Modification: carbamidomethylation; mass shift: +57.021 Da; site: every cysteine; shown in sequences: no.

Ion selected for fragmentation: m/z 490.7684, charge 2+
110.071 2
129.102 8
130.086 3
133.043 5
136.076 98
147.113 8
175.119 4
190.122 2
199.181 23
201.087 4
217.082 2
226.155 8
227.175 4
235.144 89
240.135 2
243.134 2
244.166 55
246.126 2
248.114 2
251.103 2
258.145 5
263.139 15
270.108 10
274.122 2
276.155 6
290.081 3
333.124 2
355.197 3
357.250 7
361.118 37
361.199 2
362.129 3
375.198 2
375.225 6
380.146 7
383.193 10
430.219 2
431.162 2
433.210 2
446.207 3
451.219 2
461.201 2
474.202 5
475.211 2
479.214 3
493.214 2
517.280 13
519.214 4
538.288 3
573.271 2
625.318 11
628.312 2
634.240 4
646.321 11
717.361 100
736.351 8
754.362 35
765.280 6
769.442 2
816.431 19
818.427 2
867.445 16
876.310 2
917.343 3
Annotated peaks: 129.10 y1-H2O; 130.09 y1-NH3; 136.08 imm. Y; 147.11 y1; 199.18 a2; 227.18 b2; 258.15 y2-H2O; 276.16 y2; 375.23 y3; 380.15 internal ESY; 479.21 internal ESYV; 538.29 y4; 625.32 y5; 736.35 y6-H2O; 754.36 y6; 867.45 y7
Best match: IIESYVEK
Chance of being right: 0.99
Runners-up: none close
Molecular formula: C45H73N9O15
Calculated mass: 979.5226 Da
Precursor error: -0.4 ppm
Matched intensity: 35%
Cleavages seen: 7 of 7
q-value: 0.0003
Order not shown by the fragments: none
Likely interfering peptide: YVAECLPK [z=2] - 244.17 y2; 263.14 b2; 357.25 y3; 517.28 y4; 646.32 y5; 717.36 y6; 816.43 y7

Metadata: Enzyme used for proteolysis: trypsin. Measurements were performed with Orbitrap Fusion Lumos as the instrument.